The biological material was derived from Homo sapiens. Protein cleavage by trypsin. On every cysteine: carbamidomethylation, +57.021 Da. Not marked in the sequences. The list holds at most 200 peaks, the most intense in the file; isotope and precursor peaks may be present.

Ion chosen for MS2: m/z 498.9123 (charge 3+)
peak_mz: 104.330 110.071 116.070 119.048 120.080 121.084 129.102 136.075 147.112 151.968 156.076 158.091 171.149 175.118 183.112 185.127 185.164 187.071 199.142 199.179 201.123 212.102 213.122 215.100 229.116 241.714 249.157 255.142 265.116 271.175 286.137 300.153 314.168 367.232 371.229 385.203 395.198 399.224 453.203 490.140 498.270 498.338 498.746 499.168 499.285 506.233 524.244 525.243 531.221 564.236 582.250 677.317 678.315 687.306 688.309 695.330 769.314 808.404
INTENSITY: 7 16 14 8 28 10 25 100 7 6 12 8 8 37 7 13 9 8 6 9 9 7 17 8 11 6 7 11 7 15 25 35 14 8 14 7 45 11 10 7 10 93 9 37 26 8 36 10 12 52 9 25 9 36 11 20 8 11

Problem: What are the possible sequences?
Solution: {"EVTHDLLYEGYR": 0.99}

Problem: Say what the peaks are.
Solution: 110.07 -> immonium H | 136.08 -> immonium Y | 158.09 -> y1-NH3 | 175.12 -> y1 | 187.07 -> int EG | 201.12 -> a2 | 229.12 -> b2 | 395.20 -> y3 | 453.20 -> int VTHD | 506.23 -> y4-H2O | 524.24 -> y4 | 525.24 -> y4 isotope | 564.24 -> b5-H2O | 582.25 -> b5 | 677.32 -> b6-H2O | 678.32 -> b6-H2O isotope | 687.31 -> y5 | 688.31 -> y5 isotope | 695.33 -> b6 | 808.40 -> b7

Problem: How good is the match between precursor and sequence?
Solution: m/z calculated: 498.9123. Resulting error: 0.0 ppm.